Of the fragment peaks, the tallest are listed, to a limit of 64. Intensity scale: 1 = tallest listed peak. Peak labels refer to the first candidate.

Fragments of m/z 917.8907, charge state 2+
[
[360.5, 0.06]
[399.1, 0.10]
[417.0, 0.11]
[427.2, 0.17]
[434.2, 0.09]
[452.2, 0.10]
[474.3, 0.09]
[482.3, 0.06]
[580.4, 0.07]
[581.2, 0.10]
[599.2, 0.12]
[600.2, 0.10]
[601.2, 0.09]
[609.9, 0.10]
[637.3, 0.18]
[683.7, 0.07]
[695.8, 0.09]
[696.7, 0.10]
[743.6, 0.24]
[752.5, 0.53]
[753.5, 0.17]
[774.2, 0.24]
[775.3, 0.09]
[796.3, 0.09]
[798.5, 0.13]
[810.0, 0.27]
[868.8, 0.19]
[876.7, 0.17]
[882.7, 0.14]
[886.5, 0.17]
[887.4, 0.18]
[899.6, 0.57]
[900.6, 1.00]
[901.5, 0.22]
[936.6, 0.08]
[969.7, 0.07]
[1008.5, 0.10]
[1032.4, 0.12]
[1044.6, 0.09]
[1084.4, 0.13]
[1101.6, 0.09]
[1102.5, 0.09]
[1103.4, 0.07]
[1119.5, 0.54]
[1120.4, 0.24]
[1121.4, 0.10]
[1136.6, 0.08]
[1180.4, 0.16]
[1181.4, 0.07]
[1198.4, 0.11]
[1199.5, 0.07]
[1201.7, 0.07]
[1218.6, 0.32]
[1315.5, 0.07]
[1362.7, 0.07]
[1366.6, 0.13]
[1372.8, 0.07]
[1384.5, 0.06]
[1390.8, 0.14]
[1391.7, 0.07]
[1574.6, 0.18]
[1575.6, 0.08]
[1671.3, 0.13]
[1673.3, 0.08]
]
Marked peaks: y4+ at 580.4 | y5+ +G at 637.3 | y6+ +H at 774.2 | y8+ +EE at 1032.4 | y9+ +S at 1119.5 | y10+ +V at 1218.6 | y10++ at 609.9 | y12+ +GD at 1390.8 | y12++ at 695.8 | y13++ +L at 752.5 | y14++ +D at 810.0 | b11+ at 1198.4 | b13+ +GE at 1384.5 | b14+ +W[+3.9949] at 1574.6 | y3-NH3+ at 434.2 | y9-H2O+ at 1101.6 | y10-NH3+ at 1201.7 | y11-H2O+ at 1315.5 | y12-H2O+ at 1372.8 | y13-H2O++ at 743.6 | b4-H2O+ at 427.2 | b6-H2O+ at 599.2 | b11-H2O+ at 1180.4 | b13-H2O+ at 1366.6 | a5+ at 474.3 | y6+ isotope at 775.3 | y9+ isotope at 1120.4 | b11-H2O+ isotope at 1181.4 | b11+ isotope at 1199.5 | y12+ isotope at 1391.7 | b14+ isotope at 1575.6
Peptide: ESDLGDVSEEHGEW[+3.9949]NK
Chance of being right: 0.90
Could also be: none close
Calculated mass: 1833.7653 Da; Precursor error: +0.8 ppm; Intensity explained: 49%; Cleavages seen: 11 of 15; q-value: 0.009; Protein match: Centrosomal protein of 97 kDa (CEP97, Q8IW35); Protein positions: 745-760; Measured neutral mass: 1833.767 Da

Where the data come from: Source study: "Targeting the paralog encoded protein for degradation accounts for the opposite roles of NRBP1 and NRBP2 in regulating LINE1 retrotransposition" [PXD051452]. The biological material was derived from Homo sapiens. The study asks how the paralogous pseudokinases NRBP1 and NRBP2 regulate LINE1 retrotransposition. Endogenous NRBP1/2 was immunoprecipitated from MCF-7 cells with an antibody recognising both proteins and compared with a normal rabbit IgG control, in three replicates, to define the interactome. The digestion used trypsin. MS2 resolution: low (0.5 m/z tolerance).